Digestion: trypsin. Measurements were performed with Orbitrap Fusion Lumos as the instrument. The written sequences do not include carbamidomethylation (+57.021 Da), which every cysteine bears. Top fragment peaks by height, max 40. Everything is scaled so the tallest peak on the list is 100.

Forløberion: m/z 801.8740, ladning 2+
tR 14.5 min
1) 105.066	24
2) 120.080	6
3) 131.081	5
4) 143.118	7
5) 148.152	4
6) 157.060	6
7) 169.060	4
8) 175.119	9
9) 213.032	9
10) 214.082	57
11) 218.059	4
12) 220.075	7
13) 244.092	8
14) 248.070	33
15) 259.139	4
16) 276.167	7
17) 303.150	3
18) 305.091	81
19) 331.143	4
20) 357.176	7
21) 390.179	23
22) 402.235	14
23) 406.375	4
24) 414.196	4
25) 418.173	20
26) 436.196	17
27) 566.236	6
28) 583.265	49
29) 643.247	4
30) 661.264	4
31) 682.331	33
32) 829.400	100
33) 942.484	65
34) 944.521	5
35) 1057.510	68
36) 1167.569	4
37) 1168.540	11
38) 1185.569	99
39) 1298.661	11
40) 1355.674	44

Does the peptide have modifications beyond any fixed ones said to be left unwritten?
No reportable modification.

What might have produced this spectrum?
SCGIQDIFVFCTR
Match probability: 99%

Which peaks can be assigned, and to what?
y1 at 175.119; y2 at 276.167; y3 at 436.196; y4 at 583.265; y5 at 682.331; y6 at 829.400; y7 at 942.484; y8 at 1057.510; y9 at 1185.569; y10 at 1298.661; y11 at 1355.674; b2 at 248.070; b3 at 305.091; b4 at 418.173; b6 at 661.264; y2-NH3 at 259.139; y4-NH3 at 566.236; y9-NH3 at 1168.540; b6-H2O at 643.247; a2 at 220.075; a4 at 390.179; CG internal at 218.059; QD internal at 244.092; CGI internal at 331.143; IQD internal at 357.176; GIQD internal at 414.196; imm F at 120.080

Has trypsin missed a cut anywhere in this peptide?
None.